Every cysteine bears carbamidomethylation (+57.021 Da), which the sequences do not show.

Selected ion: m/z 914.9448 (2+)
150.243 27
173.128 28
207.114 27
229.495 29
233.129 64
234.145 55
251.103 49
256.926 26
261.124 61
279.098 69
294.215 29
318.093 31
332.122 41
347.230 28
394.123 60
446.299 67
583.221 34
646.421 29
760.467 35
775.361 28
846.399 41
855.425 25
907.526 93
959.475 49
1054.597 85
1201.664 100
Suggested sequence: YDDSFFFFNSIVLSK (almost certain, 99%)
Theoretical neutral mass: 1827.8720 Da; Error: +1.7 ppm; Explained intensity: 55%; Bond coverage: 9 of 14; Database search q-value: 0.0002; Residues the ladder does not order: Y1-D2, S4-F5, F8-N9, S10-I11, S14-K15
Annotation:
y2	234.145
a2	251.103
b2	279.098
int(DDS)	318.093
y3	347.230
b3	394.123
y4	446.299
y6	646.421
y8	907.526
y9	1054.597
y10	1201.664

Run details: Recorded for this sample: organism: Plasmodium falciparum; strain: NF54; extract: streptavidin pull-down of biotinylated proteins; method: nanoLC-MS/MS Orbitrap Exploris 480 DDA positive mode. The proteins had been digested by trypsin. The method of fragmentation was HCD.